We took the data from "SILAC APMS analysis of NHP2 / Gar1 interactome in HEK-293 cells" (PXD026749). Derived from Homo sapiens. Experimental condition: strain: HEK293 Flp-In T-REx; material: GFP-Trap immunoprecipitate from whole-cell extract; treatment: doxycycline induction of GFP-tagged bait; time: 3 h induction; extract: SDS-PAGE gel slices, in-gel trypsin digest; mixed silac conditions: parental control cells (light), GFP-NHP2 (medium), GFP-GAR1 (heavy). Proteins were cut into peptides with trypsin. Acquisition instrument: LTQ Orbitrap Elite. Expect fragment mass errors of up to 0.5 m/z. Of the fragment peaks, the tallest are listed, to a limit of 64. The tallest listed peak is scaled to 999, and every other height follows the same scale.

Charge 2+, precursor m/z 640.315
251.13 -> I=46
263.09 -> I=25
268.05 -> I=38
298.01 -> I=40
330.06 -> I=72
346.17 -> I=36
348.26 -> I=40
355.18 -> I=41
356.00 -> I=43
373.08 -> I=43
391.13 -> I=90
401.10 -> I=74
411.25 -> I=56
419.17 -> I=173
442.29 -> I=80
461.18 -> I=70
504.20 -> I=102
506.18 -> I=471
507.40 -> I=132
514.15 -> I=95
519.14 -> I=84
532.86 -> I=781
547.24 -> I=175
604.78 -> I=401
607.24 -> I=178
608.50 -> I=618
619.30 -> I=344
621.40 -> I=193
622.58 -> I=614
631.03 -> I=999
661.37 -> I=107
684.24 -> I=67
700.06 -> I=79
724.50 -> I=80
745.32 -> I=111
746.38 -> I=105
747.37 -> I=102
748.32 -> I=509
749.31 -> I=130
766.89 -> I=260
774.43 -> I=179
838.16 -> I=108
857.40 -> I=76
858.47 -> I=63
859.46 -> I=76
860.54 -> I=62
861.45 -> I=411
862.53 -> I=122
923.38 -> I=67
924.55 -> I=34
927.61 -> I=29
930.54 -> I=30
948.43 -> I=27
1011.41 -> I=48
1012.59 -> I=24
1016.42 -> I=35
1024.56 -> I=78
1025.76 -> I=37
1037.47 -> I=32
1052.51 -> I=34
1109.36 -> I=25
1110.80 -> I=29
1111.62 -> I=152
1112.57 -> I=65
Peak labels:
506.18 y4
619.30 y5
748.32 y6
861.45 y7
1024.56 y8
1111.62 y9
604.78 y10^2
661.37 b6
774.43 b7
948.43 b9
547.24 y9-H2O^2
930.54 b9-H2O
391.13 a4
419.17 y3 or b4
631.03 p-H2O^2
749.31 y6+i
862.53 y7+i
1025.76 y8+i
1112.57 y9+i
Likeliest peptide: APSYLEISSM(ox)R(+10)
ID confidence: very high
Other candidates: none
Molecular formula: C48[13C]6H88N10[15N]4O19S | Calculated mass: 1278.6154 Da | Explained intensity: 47% | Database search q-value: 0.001 | Source protein: General transcription factor II-I (GTF2I, P78347) | Protein positions: 917-927 | Taxon: Homo sapiens